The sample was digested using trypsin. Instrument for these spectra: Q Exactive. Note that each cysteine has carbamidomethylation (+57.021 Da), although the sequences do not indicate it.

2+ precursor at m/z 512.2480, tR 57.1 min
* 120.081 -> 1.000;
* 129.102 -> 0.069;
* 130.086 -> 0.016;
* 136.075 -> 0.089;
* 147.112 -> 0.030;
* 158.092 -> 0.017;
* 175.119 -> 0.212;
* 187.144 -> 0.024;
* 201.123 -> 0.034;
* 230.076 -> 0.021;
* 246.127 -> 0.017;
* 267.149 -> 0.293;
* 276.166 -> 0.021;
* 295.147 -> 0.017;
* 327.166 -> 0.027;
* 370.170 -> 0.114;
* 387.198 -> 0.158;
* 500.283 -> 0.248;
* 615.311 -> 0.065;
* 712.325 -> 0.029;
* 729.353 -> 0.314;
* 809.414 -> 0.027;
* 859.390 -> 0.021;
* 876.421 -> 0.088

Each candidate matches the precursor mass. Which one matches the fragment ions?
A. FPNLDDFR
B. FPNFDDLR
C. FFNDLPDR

Answer: C
Matches (b and y ions) = 2 for A, 2 for B and 7 for C.

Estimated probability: 99%
Fragment matches: y1 (175.119); y3 (387.198); y4 (500.283); y5 (615.311); y6 (729.353); y7 (876.421); b2 (295.147); y1-NH3 (158.092); y3-NH3 (370.170); y6-NH3 (712.325); y7-NH3 (859.390); a2 (267.149); internal-ND (230.076); Imm-F (120.081)